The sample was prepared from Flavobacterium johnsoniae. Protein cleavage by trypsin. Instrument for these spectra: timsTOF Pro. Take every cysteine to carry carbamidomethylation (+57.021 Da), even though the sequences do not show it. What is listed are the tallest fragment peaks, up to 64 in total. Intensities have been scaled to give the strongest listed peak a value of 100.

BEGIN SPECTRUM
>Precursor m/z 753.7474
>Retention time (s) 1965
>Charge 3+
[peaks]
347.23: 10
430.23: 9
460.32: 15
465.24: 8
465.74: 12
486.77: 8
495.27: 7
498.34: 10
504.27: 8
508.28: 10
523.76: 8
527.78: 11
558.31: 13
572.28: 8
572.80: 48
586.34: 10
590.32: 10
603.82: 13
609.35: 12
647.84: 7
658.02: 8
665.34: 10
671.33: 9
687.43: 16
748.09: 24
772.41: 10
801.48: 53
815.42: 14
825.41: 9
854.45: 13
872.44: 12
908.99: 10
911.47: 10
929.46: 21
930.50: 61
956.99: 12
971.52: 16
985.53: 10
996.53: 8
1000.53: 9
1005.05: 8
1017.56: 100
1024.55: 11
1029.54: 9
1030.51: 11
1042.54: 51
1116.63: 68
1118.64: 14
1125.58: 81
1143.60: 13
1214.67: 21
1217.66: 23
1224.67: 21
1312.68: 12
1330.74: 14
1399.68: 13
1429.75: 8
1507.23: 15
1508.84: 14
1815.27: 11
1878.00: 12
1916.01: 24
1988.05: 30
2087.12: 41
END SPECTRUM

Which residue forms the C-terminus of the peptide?
Residue: lysine (K).

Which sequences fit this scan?
#1 ATVATDKQNITVSENNLLISK, probability 99%

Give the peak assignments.
m/z 347.23: y3
m/z 460.32: y4
m/z 465.24: b9(2+)
m/z 609.35: y11(2+)
m/z 665.34: b13(2+)
m/z 687.43: y6
m/z 801.48: y7
m/z 815.42: b8
m/z 911.47: b9-H2O
m/z 929.46: b9
m/z 956.99: b18(2+)
m/z 985.53: y18-H2O(2+)
m/z 1000.53: y9-NH3
m/z 1005.05: b19-NH3(2+)
m/z 1017.56: y9
m/z 1024.55: b10-H2O
m/z 1042.54: b10
m/z 1116.63: y10
m/z 1125.58: b11-H2O
m/z 1143.60: b11
m/z 1217.66: y11
m/z 1224.67: b12-H2O
m/z 1312.68: b13-NH3
m/z 1330.74: y12
m/z 1988.05: y18
m/z 2087.12: y19